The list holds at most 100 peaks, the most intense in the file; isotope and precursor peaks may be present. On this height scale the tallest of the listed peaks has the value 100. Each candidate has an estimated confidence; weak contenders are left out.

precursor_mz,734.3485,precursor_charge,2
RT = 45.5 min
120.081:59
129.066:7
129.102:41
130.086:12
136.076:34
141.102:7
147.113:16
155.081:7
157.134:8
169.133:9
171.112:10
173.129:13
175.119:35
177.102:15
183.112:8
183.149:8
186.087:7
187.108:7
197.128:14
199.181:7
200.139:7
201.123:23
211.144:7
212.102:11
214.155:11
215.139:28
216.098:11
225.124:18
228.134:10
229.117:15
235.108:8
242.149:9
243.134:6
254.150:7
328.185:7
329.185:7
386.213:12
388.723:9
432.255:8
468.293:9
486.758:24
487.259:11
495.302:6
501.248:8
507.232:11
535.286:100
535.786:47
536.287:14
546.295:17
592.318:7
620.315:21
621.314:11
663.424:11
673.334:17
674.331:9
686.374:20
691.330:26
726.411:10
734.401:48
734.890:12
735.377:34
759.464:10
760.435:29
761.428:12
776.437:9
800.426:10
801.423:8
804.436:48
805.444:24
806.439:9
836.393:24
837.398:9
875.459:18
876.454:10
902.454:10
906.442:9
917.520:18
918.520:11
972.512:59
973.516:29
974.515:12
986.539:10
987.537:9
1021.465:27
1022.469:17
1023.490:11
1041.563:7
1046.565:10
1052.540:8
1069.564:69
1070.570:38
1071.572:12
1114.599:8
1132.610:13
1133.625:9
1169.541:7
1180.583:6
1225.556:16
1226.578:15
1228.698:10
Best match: ELGFGQYTAYYR (confidence 0.99)
Elemental formula: C69H94N16O20
Error: -0.4 ppm
Explained intensity: 18%
Backbone bonds with an ion: 6 of 11
Precursor neutral mass: 1466.682 Da
Order taken from the database: E1-L2, G3-F4, G5-Q6, T8-A9
Fragment ions: 120.081 [imm. F], 136.076 [imm. Y], 175.119 [y1], 215.139 [a2], 225.124 [b2-H2O], 243.134 [b2], 501.248 [y3], 673.334 [y5], 836.393 [y6], 837.398 [y6 13C], 1021.465 [y8], 1022.469 [y8 13C], 1225.556 [y10]

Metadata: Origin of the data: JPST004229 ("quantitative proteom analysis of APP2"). Sample origin: Arabidopsis thaliana. The enzyme used for digestion was trypsin. Instrument: Orbitrap Exploris 480 (fragmentation by HCD).